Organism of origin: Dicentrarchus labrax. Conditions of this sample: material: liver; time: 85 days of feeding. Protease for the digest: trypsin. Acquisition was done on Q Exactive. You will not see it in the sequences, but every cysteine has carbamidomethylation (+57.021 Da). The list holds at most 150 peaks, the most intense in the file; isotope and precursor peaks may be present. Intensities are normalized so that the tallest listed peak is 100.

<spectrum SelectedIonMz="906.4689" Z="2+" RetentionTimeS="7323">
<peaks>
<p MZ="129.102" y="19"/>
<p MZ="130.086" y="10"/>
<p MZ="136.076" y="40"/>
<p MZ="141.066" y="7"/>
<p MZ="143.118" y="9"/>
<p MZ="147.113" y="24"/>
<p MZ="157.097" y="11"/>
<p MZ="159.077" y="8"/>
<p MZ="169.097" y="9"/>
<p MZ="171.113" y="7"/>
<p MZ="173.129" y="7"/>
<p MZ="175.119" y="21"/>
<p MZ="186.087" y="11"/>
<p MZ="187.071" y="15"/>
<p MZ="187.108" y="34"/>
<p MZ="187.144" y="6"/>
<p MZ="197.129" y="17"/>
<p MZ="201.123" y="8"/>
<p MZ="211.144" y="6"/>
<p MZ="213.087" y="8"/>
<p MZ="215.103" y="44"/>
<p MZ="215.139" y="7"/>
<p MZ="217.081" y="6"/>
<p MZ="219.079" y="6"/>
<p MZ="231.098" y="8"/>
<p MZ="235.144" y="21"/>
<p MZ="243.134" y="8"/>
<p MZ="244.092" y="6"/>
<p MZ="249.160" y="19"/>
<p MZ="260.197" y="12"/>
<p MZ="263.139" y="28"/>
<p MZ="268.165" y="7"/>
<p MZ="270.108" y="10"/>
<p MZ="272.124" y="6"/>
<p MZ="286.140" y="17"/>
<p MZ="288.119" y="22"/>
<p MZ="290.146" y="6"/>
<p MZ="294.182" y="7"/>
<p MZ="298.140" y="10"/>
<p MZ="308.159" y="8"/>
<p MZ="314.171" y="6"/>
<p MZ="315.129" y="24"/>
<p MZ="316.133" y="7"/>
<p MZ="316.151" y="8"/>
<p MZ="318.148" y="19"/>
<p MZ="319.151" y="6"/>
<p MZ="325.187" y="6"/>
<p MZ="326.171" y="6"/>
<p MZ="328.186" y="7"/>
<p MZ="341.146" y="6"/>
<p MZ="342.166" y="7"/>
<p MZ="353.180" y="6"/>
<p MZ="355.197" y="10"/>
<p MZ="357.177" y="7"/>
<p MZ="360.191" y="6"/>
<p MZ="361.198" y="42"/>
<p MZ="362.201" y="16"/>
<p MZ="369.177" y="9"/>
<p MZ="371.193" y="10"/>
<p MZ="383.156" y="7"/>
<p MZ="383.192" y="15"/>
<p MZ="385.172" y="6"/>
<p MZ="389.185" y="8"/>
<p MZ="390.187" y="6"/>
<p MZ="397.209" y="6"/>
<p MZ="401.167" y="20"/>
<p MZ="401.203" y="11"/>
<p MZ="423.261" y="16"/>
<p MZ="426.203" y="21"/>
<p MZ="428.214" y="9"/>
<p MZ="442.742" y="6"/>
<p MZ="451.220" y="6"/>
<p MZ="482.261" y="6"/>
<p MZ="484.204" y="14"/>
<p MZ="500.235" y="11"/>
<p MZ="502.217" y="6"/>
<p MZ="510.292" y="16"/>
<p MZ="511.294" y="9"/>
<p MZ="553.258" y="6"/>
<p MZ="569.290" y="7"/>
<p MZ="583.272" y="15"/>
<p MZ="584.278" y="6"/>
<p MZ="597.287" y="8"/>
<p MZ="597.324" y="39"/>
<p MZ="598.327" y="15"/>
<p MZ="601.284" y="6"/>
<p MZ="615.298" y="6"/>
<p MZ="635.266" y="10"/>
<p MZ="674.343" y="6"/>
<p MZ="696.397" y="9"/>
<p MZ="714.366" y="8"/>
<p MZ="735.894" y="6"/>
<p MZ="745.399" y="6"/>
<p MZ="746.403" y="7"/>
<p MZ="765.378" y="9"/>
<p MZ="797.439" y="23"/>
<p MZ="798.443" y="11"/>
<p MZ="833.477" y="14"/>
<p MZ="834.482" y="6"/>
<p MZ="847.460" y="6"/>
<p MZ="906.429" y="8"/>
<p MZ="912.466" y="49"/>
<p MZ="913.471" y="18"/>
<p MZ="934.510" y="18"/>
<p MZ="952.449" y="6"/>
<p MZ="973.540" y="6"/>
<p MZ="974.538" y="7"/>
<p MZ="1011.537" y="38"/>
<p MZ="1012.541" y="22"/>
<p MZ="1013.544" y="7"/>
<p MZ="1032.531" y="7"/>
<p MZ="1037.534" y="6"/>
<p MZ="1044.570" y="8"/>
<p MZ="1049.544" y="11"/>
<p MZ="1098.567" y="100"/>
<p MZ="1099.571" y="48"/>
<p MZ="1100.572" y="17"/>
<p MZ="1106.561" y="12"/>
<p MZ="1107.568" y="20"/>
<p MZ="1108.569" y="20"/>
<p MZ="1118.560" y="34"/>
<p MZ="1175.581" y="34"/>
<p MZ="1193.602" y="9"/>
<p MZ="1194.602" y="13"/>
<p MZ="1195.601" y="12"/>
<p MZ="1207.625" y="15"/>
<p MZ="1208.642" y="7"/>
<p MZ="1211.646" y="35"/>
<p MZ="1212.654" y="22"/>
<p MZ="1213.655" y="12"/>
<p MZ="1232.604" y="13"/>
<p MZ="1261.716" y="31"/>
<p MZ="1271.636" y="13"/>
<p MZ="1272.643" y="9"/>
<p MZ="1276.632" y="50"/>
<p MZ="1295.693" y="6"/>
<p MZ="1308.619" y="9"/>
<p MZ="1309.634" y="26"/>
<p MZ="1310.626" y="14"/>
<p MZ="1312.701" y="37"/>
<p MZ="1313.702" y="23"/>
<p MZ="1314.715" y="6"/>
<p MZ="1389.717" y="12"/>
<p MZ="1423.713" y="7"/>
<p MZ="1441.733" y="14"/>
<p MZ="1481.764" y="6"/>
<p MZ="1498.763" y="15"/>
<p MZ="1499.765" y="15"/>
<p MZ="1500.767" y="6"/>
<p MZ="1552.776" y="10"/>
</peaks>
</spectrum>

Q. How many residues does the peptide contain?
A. Number of residues: 17.

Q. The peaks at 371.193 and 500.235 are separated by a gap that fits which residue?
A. gap=129.042; residue=glutamate (E); residue mass=129.043

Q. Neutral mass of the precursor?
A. Take the m/z, subtract 1.00728, multiply what remains by 2, and you get 1810.923 Da.

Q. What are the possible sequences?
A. VDVGETLSVDTVSSYLK - 99%

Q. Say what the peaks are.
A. 129.102 y1-H2O, 130.086 y1-NH3, 136.076 imm Y, 147.113 y1, 187.108 a2, 215.103 b2, 260.197 y2, 270.108 int. GET-H2O, 272.124 int. DVG, 286.140 int. VGE, 288.119 int. GET, 298.140 int. VDT-H2O, 314.171 b3, 316.151 int. VDT, 353.180 b4-H2O, 371.193 b4, 401.167 int. DVGE, 401.203 int. GETL, 423.261 y3, 451.220 int. SSYL, 500.235 b5, 510.292 y4, 511.294 y4 iso1, 583.272 b6-H2O, 584.278 b6-H2O iso1, 597.324 y5, 598.327 y5 iso1, 601.284 b6, 696.397 y6, 714.366 b7, 797.439 y7, 798.443 y7 iso1, 912.466 y8, 913.471 y8 iso1, 1011.537 y9, 1012.541 y9 iso1, 1013.544 y9 iso2, 1098.567 y10, 1099.571 y10 iso1, 1100.572 y10 iso2, 1211.646 y11, 1212.654 y11 iso1, 1213.655 y11 iso2, 1312.701 y12, 1313.702 y12 iso1, 1314.715 y12 iso2, 1441.733 y13, 1498.763 y14, 1499.765 y14 iso1, 1500.767 y14 iso2